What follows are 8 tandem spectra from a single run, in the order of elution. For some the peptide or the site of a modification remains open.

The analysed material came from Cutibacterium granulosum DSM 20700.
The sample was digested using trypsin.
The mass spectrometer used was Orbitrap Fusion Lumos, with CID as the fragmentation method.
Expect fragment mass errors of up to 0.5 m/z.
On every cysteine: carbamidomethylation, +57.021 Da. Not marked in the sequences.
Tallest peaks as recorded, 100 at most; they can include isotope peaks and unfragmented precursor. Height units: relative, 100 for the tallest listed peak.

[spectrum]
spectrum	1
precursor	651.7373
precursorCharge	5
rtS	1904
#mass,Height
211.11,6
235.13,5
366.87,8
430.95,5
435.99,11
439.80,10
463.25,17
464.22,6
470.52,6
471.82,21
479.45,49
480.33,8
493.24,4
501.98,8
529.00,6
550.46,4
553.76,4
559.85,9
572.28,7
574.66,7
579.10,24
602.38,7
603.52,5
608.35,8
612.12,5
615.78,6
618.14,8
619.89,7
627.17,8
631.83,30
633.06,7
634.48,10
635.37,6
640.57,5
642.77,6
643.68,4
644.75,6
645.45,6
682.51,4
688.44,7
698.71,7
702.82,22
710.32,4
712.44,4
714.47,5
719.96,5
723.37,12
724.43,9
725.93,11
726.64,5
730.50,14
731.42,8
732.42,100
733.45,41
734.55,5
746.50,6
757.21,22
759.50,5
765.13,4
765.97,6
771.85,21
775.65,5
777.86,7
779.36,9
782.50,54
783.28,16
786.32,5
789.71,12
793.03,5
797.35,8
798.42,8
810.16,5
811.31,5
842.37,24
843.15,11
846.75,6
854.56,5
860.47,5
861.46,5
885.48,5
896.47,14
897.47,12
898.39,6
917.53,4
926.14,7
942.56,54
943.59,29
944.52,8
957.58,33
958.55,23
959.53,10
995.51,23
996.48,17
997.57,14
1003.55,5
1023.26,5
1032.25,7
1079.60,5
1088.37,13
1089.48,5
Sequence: KTWWKPANDRPAPQSSPN[+0.9840]LHPLPGDSTAGK
Match confidence: possible
Runners-up: KTWWKPANDRPAPQSSPNLHPLPGDSTAGK isolated at M+1 (unlikely); KTWWKPAN[+0.9840]DRPAPQSSPNLHPLPGDSTAGK (unlikely)
Fragment assignments for the first candidate:
366.87: y8 2+
463.25: y5
464.22: y5 iso1
471.82: y10 2+
602.38: b4
712.44: b5-H2O
730.50: b5
731.42: b5 iso1
732.42: y8
733.45: y8 iso1
746.50: y15 2+
942.56: y10
943.59: y10 iso1
995.51: b8-NH3
996.48: b8-NH3 iso1

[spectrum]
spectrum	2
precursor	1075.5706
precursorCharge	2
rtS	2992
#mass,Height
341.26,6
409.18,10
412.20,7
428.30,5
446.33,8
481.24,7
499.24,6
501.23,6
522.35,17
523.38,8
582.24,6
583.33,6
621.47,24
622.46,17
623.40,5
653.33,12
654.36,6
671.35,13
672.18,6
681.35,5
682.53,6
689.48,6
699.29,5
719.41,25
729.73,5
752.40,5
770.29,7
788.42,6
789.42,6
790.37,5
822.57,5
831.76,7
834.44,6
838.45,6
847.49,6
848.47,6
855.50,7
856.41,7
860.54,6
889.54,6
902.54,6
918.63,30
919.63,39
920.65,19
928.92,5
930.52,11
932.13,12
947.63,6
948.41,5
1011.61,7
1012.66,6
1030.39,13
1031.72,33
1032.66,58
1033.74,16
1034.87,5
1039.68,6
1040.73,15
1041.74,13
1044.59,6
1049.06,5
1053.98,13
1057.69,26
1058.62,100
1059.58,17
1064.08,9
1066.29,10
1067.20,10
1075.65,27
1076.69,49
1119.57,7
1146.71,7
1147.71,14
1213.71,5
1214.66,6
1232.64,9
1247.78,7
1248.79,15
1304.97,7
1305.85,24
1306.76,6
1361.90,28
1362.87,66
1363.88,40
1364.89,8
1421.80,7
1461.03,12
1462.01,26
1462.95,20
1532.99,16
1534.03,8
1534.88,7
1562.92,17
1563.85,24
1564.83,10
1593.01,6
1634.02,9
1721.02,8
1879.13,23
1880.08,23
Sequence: TADAASTAVGGTDLPTVVLHPR isolated at M+1
Match confidence: confident
Runners-up: none found
Modifications: none
Calculated mass: 2148.1175 Da
Fragment assignments:
341.26: b4-H2O
409.18: y3
412.20: b5-H2O
499.24: b6-H2O
522.35: y4
523.38: y4 iso1
621.47: y5
671.35: b8-H2O
672.18: b8-H2O iso1
681.35: y13 2+
689.48: b8
788.42: b9
860.54: y17 2+
902.54: b11
918.63: y8
1031.72: y9
1066.29: parent-H2O 2+
1146.71: y10
1213.71: b14-H2O
1214.66: b14-NH3
1247.78: y11
1361.90: y13
1461.03: y14

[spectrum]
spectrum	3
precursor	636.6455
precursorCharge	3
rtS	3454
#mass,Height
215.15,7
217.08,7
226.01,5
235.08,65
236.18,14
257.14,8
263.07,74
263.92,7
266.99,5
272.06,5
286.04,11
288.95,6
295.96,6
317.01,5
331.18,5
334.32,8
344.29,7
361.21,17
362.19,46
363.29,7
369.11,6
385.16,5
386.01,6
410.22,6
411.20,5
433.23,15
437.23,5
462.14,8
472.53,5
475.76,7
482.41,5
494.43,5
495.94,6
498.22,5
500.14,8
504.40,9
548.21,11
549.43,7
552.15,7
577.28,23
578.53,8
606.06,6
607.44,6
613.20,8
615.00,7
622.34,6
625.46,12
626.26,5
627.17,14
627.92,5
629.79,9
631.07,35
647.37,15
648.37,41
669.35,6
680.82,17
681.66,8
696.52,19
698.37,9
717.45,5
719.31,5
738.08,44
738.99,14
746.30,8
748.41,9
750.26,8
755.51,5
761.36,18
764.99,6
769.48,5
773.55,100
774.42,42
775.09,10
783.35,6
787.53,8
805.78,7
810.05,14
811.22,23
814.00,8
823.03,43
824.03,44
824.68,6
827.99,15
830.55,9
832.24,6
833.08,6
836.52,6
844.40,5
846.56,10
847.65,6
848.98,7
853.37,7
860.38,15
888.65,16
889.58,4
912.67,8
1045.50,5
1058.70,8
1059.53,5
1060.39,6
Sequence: DFVADVPVYAHNAAFDR isolated at M+1
Match confidence: confident
Runners-up: none found
Modifications: none
Calculated mass: 1905.9010 Da
Fragment assignments:
235.08: a2
263.07: b2
362.19: b3
363.29: b3 iso1
433.23: b4
437.23: y3
548.21: b5
631.07: y11 2+
647.37: b6
680.82: y12 2+
738.08: y13 2+
773.55: y14 2+
814.00: y15-H2O 2+
823.03: y15 2+
830.55: y7

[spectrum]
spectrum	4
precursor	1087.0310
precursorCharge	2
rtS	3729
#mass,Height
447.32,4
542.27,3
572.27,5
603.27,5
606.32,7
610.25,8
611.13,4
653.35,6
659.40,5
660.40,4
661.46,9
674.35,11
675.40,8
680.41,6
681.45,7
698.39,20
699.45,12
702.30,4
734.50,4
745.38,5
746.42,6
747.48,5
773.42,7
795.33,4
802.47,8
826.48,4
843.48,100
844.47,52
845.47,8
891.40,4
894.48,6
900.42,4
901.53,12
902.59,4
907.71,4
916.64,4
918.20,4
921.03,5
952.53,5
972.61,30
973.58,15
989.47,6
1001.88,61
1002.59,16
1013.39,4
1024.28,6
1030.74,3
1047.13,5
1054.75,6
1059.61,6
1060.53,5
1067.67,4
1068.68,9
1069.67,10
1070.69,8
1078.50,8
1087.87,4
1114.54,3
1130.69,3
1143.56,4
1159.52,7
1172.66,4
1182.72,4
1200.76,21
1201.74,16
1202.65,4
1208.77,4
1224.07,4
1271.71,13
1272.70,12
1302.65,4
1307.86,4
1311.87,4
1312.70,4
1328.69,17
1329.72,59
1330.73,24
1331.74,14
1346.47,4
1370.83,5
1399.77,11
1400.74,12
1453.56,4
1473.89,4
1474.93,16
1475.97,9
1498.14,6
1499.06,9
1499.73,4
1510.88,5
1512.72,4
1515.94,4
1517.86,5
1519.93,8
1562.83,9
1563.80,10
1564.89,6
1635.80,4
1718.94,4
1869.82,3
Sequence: AVPADGVYAGWLEPSSGPDAGR isolated at M+1
Match confidence: confident
Runners-up: none found
Modifications: none
Calculated mass: 2171.0283 Da
Fragment assignments:
572.27: y6
659.40: y7
745.38: a8
746.42: y8
773.42: b8
843.48: y9
901.53: b10
902.59: b10 iso1
972.61: y10
973.58: y10 iso1
1001.88: y20 2+
1059.61: a11
1067.67: y11-H2O
1069.67: b11-H2O
1070.69: b11-H2O iso1
1172.66: a12
1182.72: b12-H2O
1200.76: b12
1201.74: b12 iso1
1271.71: y12
1272.70: y12 iso1
1328.69: y13
1329.72: b13
1330.73: b13 iso1
1399.77: y14
1562.83: y15
1563.80: y15 iso1
1718.94: y17
1869.82: b19

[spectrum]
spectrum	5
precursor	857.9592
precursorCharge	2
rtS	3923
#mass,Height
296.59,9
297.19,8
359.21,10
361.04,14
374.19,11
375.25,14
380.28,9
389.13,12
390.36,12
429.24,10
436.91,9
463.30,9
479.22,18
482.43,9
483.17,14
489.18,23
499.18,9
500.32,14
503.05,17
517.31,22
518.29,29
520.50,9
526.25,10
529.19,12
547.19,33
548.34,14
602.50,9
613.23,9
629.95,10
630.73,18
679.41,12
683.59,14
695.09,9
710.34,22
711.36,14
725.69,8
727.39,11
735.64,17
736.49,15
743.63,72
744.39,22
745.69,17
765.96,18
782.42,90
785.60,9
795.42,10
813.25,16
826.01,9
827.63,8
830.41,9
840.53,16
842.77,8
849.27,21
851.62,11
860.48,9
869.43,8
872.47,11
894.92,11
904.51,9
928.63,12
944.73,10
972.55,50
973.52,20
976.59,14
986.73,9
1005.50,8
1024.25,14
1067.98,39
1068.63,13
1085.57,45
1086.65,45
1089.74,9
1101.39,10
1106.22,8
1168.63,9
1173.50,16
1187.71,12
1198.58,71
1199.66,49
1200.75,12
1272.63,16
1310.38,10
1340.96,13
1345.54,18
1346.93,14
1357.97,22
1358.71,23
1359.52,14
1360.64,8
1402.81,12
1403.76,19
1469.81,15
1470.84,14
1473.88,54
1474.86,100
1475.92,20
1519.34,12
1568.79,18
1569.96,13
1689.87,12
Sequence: KIAGFLLDFYGN[+0.9840]EVK
Match confidence: probable
Runners-up: none found
Modifications: deamidation on N12
Calculated mass: 1713.8978 Da
Fragment assignments:
375.25: y3
429.24: y7 2+
499.18: b5-H2O
500.32: b5-NH3
517.31: b5
547.19: y5
548.34: y5 iso1
602.50: a6
710.34: y6
725.69: b7-H2O
743.63: b7
840.53: b8-H2O
849.27: parent-H2O 2+
972.55: y8
973.52: y8 iso1
1005.50: b9
1085.57: y9
1168.63: b10
1198.58: y10
1199.66: y10 iso1
1345.54: y11
1402.81: y12
1469.81: b13
1470.84: b13 iso1
1473.88: y13
1568.79: b14
1569.96: b14 iso1

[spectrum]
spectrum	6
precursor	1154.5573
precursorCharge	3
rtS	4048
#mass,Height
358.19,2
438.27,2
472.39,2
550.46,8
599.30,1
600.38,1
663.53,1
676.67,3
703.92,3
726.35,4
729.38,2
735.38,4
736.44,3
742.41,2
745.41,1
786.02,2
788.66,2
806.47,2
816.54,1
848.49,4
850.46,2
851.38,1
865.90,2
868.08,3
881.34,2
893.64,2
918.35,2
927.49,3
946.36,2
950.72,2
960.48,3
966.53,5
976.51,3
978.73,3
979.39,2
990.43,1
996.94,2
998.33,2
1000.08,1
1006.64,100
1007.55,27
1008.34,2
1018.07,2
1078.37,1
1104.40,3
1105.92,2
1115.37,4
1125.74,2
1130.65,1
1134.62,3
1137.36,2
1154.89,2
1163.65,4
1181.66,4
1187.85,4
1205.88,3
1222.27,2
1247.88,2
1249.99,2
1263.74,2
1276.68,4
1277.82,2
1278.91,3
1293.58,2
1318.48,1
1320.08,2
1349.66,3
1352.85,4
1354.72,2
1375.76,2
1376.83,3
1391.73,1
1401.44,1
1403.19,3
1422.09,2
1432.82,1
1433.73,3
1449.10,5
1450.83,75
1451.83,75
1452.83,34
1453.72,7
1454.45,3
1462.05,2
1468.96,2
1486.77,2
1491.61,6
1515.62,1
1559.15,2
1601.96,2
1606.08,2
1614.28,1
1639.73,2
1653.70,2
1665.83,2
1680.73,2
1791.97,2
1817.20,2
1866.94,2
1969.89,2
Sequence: TPTLIMHGQSDGLVPPYYDVN[+0.9840]WQNAISSNDK
Match confidence: possible
Runners-up: TPTLIMHGQSDGLVPPYYDVNWQ[+0.9840]NAISSNDK (unlikely); TPTLIMHGQSDGLVPPYYDVNWQN[+0.9840]AISSNDK (unlikely); TPTLIMHGQSDGLVPPYYDVNWQNAISSNDK isolated at M+1 (unlikely)
Fragment assignments for the first candidate:
550.46: y5
848.49: y8
976.51: y9
1006.64: y17 2+
1163.65: b11-H2O
1181.66: b11
1376.83: y12
1403.19: y25 2+
1433.73: b14-NH3
1450.83: b14
1451.83: b14 iso1

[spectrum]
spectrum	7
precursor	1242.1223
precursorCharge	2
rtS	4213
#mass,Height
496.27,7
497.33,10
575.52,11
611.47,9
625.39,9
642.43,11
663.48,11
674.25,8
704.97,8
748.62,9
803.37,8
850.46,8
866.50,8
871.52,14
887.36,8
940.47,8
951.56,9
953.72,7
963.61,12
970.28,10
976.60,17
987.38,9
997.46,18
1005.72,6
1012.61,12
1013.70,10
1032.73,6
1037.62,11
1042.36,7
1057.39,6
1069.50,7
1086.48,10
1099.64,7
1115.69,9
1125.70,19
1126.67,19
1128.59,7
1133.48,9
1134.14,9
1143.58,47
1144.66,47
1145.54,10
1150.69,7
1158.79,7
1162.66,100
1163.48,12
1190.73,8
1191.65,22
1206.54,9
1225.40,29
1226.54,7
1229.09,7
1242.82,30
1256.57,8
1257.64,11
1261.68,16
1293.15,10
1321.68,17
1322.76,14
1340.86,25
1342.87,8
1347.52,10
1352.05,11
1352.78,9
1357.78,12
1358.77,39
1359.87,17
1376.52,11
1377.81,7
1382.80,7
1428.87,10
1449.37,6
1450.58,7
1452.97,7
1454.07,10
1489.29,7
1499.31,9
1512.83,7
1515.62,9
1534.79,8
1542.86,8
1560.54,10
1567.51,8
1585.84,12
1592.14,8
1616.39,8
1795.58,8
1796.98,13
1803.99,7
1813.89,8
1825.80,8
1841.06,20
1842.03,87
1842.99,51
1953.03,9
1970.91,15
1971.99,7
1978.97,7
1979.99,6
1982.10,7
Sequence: TIDAIQPSDLATIMYTSGTTGTPK isolated at M+1
Match confidence: probable
Runners-up: none found
Modifications: none
Calculated mass: 2481.2309 Da
Fragment assignments:
496.27: b5-H2O
625.39: b6-NH3
642.43: b6
748.62: y8
1012.61: y10
1032.73: y20-H2O 2+
1037.62: b10-NH3
1125.70: b11
1143.58: y11
1256.57: y12
1321.68: b13-H2O
1357.78: y13
1428.87: y14
1452.97: b14-H2O
1803.99: b17-H2O
1841.06: y18

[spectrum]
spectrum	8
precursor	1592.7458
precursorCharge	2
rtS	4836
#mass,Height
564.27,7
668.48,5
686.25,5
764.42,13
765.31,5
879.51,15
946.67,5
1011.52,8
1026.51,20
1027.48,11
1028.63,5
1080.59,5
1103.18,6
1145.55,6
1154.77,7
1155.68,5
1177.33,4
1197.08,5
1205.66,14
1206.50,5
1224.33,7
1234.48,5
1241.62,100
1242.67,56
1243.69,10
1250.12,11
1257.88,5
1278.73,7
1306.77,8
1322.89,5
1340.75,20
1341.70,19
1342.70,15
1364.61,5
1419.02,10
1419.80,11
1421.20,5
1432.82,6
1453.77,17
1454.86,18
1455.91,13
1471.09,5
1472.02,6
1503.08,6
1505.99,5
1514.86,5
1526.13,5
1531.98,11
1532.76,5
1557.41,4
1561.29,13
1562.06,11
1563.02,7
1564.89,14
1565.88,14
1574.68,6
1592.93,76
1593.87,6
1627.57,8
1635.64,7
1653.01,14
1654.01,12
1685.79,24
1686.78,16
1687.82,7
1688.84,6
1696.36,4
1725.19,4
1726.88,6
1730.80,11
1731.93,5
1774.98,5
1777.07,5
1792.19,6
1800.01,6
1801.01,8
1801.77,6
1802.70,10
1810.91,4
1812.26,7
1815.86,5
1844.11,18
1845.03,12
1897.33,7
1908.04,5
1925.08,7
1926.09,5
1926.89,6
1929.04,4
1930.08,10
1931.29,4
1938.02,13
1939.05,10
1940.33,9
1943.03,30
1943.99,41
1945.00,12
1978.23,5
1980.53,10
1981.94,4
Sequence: VSEQELPEVDEEFAQLVSQFDTVEEMR isolated at M+1
Match confidence: probable
Runners-up: none found
Modifications: none
Calculated mass: 3182.4602 Da
Fragment assignments:
564.27: y4
668.48: b6-H2O
764.42: y6
765.31: y6 iso1
879.51: y7
1011.52: b9
1026.51: y8
1027.48: y8 iso1
1241.62: y10
1242.67: y10 iso1
1340.75: y11
1341.70: y11 iso1
1453.77: y12
1454.86: y12 iso1
1564.89: y13-NH3
1565.88: y13-NH3 iso1
1653.01: y14
1654.01: y14 iso1
1730.80: b15
1731.93: b15 iso1
1800.01: y15
1801.01: y15 iso1
1925.08: b17-H2O
1929.04: y16
1943.03: b17
1943.99: b17 iso1